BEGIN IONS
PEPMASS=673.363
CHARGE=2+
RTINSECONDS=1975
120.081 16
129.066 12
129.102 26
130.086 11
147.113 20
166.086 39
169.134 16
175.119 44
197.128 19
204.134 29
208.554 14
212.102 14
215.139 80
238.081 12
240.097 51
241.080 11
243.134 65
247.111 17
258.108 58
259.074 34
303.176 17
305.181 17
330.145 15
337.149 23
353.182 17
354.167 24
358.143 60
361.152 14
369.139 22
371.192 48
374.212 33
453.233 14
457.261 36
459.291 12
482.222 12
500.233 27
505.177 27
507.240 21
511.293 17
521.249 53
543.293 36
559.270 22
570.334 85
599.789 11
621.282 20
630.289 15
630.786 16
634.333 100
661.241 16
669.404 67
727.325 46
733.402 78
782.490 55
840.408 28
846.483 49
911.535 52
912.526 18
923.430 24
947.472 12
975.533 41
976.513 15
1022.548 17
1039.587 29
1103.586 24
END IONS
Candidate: LEQELVLM[+15.9949]AQR
Probability correct: 99%
Elemental formula: C57H100N16O19S
Calculated mass: 1344.7071 Da
Bonds covered: 9 of 10
Assignments:
| m/z | ion |
|---|---|
| 175.12 | y(1) |
| 215.14 | a(2) |
| 243.13 | b(2) |
| 303.18 | y(2) |
| 353.18 | b(3)-H2O |
| 354.17 | b(3)-NH3 |
| 371.19 | b(3) |
| 374.21 | y(3) |
| 482.22 | b(4)-H2O |
| 500.23 | b(4) |
| 521.25 | y(4) |
| 543.29 | y(9)-H2O 2+ |
| 570.33 | y(5)-CH4SO |
| 634.33 | y(5) |
| 669.40 | y(6)-CH4SO |
| 733.40 | y(6) |
| 782.49 | y(7)-CH4SO |
| 846.48 | y(7) |
| 911.54 | y(8)-CH4SO |
| 975.53 | y(8) |
| 1039.59 | y(9)-CH4SO |
| 1103.59 | y(9) |

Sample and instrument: The proteins were cleaved with trypsin. Peptides were fragmented with HCD and the spectra were recorded on Q Exactive.